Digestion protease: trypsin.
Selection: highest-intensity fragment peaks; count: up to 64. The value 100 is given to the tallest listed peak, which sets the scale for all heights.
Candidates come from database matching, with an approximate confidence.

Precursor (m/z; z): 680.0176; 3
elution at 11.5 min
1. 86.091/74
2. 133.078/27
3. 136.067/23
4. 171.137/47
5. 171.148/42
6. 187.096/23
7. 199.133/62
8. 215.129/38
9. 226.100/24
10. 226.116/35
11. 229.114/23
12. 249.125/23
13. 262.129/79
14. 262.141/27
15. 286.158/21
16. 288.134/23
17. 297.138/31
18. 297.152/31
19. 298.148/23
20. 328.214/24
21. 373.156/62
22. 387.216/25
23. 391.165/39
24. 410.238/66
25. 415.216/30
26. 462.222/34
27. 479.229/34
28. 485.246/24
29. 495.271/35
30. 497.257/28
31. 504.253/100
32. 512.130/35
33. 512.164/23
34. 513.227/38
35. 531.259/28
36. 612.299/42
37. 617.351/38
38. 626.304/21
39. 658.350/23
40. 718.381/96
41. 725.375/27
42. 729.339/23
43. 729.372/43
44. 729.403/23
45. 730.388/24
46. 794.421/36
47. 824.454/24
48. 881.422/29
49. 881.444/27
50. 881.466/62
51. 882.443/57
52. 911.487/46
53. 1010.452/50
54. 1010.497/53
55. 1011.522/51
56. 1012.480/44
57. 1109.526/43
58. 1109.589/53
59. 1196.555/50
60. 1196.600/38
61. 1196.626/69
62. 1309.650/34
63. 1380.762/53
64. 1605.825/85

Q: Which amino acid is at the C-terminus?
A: K, that is, lysine.

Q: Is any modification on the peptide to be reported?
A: None to report.

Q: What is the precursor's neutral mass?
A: In daltons, 2037.031, from (m/z − 1.00728) × 3.

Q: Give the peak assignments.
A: 171.148 is a2, 262.141 is y2, 410.238 is PQAL internal, 617.351 is y5, 658.350 is b6, 729.403 is b7, 794.421 is y14-H2O²⁺, 824.454 is b8-H2O, 881.466 is y7, 911.487 is b9-H2O, 1010.497 is y8, 1109.589 is y9, 1196.600 is y10, 1605.825 is y14

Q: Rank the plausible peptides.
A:
  VVSFPQALSVEYTLLEDK (confidence 0.99)

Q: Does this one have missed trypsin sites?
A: Zero missed sites.

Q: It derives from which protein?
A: KH domain-containing protein (F7209_06180, A0ABD6HJ67, Helicobacter pylori), residues 34 to 51; it is shared, with other genes numbering 9.